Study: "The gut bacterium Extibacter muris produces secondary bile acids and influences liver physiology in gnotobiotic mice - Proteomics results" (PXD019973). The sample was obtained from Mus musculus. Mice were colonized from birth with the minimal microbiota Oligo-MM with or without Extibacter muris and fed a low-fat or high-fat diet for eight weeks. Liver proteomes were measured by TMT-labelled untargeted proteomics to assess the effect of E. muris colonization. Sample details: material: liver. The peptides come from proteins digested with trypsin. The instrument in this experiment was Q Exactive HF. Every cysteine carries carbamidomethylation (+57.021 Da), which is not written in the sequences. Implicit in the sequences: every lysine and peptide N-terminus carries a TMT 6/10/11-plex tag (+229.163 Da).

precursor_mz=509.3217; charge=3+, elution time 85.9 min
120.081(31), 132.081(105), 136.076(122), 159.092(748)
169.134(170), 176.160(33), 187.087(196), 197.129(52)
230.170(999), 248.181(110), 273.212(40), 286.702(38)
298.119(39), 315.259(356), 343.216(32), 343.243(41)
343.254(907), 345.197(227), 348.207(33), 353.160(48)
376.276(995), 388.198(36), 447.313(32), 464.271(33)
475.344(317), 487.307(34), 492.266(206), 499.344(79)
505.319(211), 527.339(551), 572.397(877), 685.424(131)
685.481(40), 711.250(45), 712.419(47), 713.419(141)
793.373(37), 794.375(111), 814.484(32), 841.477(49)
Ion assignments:
376.276	y1
475.344	y2
572.397	y3
286.702	y3(2+)
685.481	y4
343.243	y4(2+)
343.254	b1
527.339	b3
713.419	b4
841.477	b5
315.259	a1
499.344	a3
685.424	a4
169.134	PV-CO internal
197.129	PV internal
159.092	immonium W
230.170	cleaved tag
Putative IDs:
  IPSWQIPVK - 99%
Mods: only the fixed ones | Elemental formula: C68[13C]8H122N14[15N]2O16 | Calculated mass: 1524.9434 Da | Matched intensity: 78% | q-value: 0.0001 | Protein match: Peroxisomal membrane protein PEX14 (Pex14, Q9R0A0) | Position in protein: 238-246 | Organism: Mus musculus | Precursor neutral mass: 1524.943 Da